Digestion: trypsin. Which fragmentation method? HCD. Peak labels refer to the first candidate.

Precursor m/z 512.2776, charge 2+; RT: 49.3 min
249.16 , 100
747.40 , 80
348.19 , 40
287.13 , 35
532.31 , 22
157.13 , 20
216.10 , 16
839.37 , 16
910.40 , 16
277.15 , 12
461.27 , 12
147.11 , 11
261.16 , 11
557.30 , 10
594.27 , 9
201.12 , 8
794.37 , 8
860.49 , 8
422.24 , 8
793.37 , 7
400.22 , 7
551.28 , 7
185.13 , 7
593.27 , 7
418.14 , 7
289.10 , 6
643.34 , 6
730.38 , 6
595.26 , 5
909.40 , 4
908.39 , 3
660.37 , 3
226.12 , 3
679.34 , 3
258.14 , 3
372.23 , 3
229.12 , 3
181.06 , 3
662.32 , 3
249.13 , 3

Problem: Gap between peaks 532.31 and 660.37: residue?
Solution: The residue matching the gap of 128.06 is glutamine (Q), residue mass 128.06.

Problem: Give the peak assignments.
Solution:
y(1) 147.11
IS internal 201.12
SQ internal 216.10
a(2) 249.16
y(5)-NH3++ 258.14
y(2) 261.16
b(2) 277.15
SQA internal 287.13
y(3) 348.19
ISQA internal 400.22
y(4) 461.27
y(5) 532.31
y(6)-NH3 643.34
y(6) 660.37
y(7)-NH3 730.38
y(7) 747.40
y(8) 860.49

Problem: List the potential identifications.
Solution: {"YISQAISNK": "99%"}
Likely interfering peptide: LAC(cam)QEFQK (2+), giving b(2) 185.13, y(3) 422.24, y(4) 551.28, y(5) 679.34, y(6) 839.37, y(7) 910.40